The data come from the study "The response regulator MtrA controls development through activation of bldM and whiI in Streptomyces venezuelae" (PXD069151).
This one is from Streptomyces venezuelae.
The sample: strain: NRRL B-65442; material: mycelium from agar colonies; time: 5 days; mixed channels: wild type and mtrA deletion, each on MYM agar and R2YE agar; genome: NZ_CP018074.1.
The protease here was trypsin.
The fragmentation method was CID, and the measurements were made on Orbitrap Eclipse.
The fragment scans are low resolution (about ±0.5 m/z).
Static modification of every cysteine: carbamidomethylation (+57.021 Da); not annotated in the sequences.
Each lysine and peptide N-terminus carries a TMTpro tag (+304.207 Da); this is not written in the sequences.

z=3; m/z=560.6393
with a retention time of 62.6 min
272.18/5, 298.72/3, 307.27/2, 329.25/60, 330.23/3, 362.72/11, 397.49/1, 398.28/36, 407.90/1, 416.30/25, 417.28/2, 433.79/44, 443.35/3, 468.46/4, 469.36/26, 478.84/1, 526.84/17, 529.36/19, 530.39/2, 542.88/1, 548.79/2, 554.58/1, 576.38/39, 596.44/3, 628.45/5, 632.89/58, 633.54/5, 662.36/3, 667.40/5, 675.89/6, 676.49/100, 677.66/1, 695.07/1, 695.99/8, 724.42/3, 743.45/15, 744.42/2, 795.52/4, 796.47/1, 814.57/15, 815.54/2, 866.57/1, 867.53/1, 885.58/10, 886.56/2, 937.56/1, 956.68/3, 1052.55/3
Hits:
* YQQAAADVLSGPR | 0.99
Mods: only the fixed ones
Molecular formula: C67[13C]7H119N19[15N]2O23
Mass error: -0.2 ppm
Cleavages seen: 11 of 12
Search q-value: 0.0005
From protein: Uncharacterized protein (DEJ46_26175, A0A5P2AV63)
Protein's organism: Streptomyces venezuelae
Precursor neutral mass: 1678.896 Da
Order not fixed by the main ion series: P12-R13
Explained peaks: [(272.18, "y2"), (329.25, "y3"), (416.30, "y4"), (529.36, "y5"), (628.45, "y6"), (743.45, "y7"), (814.57, "y8"), (885.58, "y9"), (443.35, "y9++"), (956.68, "y10"), (468.46, "b1"), (596.44, "b2"), (298.72, "b2++"), (724.42, "b3"), (362.72, "b3++"), (795.52, "b4"), (866.57, "b5"), (433.79, "b5++"), (937.56, "b6"), (469.36, "b6++"), (1052.55, "b7"), (526.84, "b7++"), (576.38, "b8++"), (632.89, "b9++"), (676.49, "b10++"), (667.40, "b10-H2O++"), (695.99, "b11-H2O++"), (398.28, "y4-H2O or b4++"), (417.28, "y4 isotope"), (530.39, "y5 isotope"), (744.42, "y7 isotope"), (796.47, "b4 isotope"), (815.54, "y8 isotope"), (886.56, "y9 isotope")]